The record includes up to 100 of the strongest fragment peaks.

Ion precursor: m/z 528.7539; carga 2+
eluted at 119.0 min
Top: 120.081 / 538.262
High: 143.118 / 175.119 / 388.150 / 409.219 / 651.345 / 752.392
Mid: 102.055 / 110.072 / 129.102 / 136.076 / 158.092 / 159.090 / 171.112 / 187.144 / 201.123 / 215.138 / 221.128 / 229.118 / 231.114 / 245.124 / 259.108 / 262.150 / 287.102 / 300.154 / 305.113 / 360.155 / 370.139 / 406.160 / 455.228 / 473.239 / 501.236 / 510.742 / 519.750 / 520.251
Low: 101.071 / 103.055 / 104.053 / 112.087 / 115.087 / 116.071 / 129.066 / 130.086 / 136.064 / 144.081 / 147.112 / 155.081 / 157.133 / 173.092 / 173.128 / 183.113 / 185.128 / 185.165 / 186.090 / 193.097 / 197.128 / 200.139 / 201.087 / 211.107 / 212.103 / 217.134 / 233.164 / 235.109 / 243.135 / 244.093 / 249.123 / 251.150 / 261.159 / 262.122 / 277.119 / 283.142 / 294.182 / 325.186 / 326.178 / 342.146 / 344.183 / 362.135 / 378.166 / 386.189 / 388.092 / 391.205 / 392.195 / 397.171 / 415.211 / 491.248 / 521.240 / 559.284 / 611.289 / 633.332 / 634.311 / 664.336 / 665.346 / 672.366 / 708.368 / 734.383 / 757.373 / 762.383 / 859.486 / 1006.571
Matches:
  (fo)-EFTLEFSR (0.85)
Modified residues: formylation on the N-terminus
Calculated monoisotopic mass: 1055.4924 Da
Precursor mass error: +0.8 ppm
Intensity explained: 68%
Bonds covered: 6 of 7
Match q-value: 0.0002
Observed mass: 1055.493 Da
Order taken from the database: E1-F2
Peak identities: E immonium = 102.06 | R-NH3 immonium = 112.09 | F immonium = 120.08 | y1-NH3 = 158.09 | y1 = 175.12 | TL-CO internal = 187.14 | TL-H2O internal = 197.13 | TL internal = 215.14 | FT-CO internal = 221.13 | FT-H2O internal = 231.11 | FS internal = 235.11 | LE internal = 243.14 | y2-NH3 = 245.12 | FT internal = 249.12 | y2 = 262.15 | a2 = 277.12 | b2-H2O = 287.10 | b2 = 305.11 | y5^2 = 326.18 | TLE internal = 344.18 | a3 = 378.17 | b3-H2O = 388.15 | y3-H2O = 391.21 | y3-NH3 = 392.20 | b3 = 406.16 | y3 = 409.22 | FTLE internal = 491.25 | b4-H2O = 501.24 | parent-H2O^2 = 519.75 | y4-H2O = 520.25 | y4-NH3 = 521.24 | y4 = 538.26 | y5-H2O = 633.33 | y5 = 651.35 | y6-H2O = 734.38 | y6 = 752.39

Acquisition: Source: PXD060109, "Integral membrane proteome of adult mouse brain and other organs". Sample from Mus musculus. Sample conditions: genotype: wild type; material: skeletal muscle; extract: integral membrane fraction (carbonate-extracted); time: adult. The enzyme used for digestion was trypsin.